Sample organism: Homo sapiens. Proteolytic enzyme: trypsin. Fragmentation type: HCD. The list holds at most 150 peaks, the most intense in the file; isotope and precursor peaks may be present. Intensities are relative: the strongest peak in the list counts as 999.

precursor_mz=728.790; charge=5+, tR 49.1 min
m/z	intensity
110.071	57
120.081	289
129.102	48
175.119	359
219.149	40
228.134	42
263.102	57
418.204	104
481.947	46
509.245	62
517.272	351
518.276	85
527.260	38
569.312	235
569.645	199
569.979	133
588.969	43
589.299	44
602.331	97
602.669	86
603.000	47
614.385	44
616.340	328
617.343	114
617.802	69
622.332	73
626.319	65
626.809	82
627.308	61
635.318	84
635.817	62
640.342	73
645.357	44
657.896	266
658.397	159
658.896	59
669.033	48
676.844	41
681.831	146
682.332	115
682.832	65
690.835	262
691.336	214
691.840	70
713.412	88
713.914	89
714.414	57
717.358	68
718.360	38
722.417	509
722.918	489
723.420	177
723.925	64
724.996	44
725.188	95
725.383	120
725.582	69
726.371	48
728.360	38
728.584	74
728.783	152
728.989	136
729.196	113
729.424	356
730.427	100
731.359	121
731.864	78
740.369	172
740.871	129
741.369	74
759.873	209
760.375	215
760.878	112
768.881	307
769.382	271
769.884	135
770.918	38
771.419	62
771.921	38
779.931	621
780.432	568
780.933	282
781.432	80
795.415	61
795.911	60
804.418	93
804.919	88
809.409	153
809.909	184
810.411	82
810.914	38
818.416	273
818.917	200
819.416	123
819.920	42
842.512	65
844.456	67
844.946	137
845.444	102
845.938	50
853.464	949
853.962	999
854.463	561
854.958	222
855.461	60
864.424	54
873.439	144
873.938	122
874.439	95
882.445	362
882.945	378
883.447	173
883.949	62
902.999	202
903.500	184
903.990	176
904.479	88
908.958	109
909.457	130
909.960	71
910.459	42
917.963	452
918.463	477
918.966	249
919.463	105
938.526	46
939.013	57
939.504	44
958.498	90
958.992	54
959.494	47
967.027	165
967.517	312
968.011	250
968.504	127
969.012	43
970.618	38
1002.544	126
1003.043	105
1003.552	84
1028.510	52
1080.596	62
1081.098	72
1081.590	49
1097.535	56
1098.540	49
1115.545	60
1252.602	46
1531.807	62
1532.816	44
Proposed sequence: EGPSRLPGYASHQVGVAGAVFDESTRKILVVQDR as its M+1 isotope (90%)
Modifications: none
Molecular formula: C159H256N48O50
Calculated mass: 3637.8965 Da
Explained intensity: 86%
Cleavages seen: 22 of 33
Protein: Nucleoside diphosphate-linked moiety X motif 6 (NUDT6, P53370)
Protein positions: 131-164
Neutral mass: 3638.914 Da (M+1 peak)
Residues the ladder does not order: E1-R5, P7-A10, T25-K27, Q32-D33
Labelled peaks: 110.071 [imm(H)], 120.081 [imm(F)], 175.119 [y1], 228.134 [internal QV], 263.102 [internal FD], 418.204 [y3], 481.947 [y12+++], 509.245 [b5-H2O], 517.272 [y4], 518.276 [y4 13C], 527.260 [b5], 569.312 [y14+++], 569.645 [y14+++ 13C], 569.979 [y14+++ 13C2], 602.331 [y15+++], 602.669 [y15+++ 13C], 603.000 [y15+++ 13C2], 614.385 [y10++], 616.340 [y5], 617.343 [y5 13C], 617.802 [b12-H2O++], 622.332 [b6-H2O], 626.809 [b12++], 627.308 [b12++ 13C], 640.342 [b6], 657.896 [y11++], 658.397 [y11++ 13C], 658.896 [y11++ 13C2], 681.831 [b13-H2O++], 682.332 [b13-H2O++ 13C], 682.832 [b13-H2O++ 13C2], 690.835 [b13++], 691.336 [b13++ 13C], 691.840 [b13++ 13C2], 713.412 [y12-H2O++], 713.914 [y12-H2O++ 13C], 714.414 [y12-H2O++ 13C2], 722.417 [y12++], 722.918 [y12++ 13C], 723.420 [y12++ 13C2], 723.925 [y12++ 13C3], 725.188 [precursor-NH3^5], 725.383 [precursor-NH3^5 13C], 725.582 [precursor-NH3^5 13C2], 728.584 [precursor^5], 728.783 [precursor^5 13C], 728.989 [precursor^5 13C2], 731.359 [b14-H2O++], 731.864 [b14-H2O++ 13C], 740.369 [b14++], 740.871 [b14++ 13C], 741.369 [b14++ 13C2], 759.873 [b15-H2O++], 760.375 [b15-NH3++], 760.878 [b15-NH3++ 13C], 768.881 [b15++], 769.382 [b15++ 13C], 769.884 [b15++ 13C2], 770.918 [y13-H2O++], 771.419 [y13-NH3++], 771.921 [y13-NH3++ 13C], 779.931 [y13++], 780.432 [y13++ 13C], 780.933 [y13++ 13C2], 781.432 [y13++ 13C3], 809.409 [b16-H2O++], 809.909 [b16-NH3++], 810.411 [b16-NH3++ 13C], 810.914 [b16-NH3++ 13C2], 818.416 [b16++], 818.917 [b16++ 13C], 819.416 [b16++ 13C2], 819.920 [b16++ 13C3], 842.512 [y7], 844.456 [y14-H2O++], 844.946 [y14-NH3++], 845.444 [y14-NH3++ 13C], 845.938 [y14-NH3++ 13C2], 853.464 [y14++], 853.962 [y14++ 13C], 854.463 [y14++ 13C2], 854.958 [y14++ 13C3], 873.439 [b18-H2O++], 873.938 [b18-H2O++ 13C], 874.439 [b18-H2O++ 13C2], 882.445 [b18++], 882.945 [b18++ 13C], 883.447 [b18++ 13C2], 883.949 [b18++ 13C3], 902.999 [y15++], 903.500 [y15++ 13C], 908.958 [b19-H2O++], 909.457 [b19-H2O++ 13C], 909.960 [b19-H2O++ 13C2], 910.459 [b19-H2O++ 13C3], 917.963 [b19++], 918.463 [b19++ 13C], 918.966 [b19++ 13C2], 919.463 [b19++ 13C3], 938.526 [y16++], 958.498 [b20-H2O++], 958.992 [b20-H2O++ 13C], 959.494 [b20-H2O++ 13C2], 967.027 [y17++], 1002.544 [y18++], 1003.043 [y18++ 13C], 1003.552 [y18++ 13C2], 1028.510 [b10], 1080.596 [y20++], 1081.098 [y20++ 13C], 1097.535 [b11-H2O], 1098.540 [b11-H2O 13C], 1115.545 [b11], 1252.602 [b12]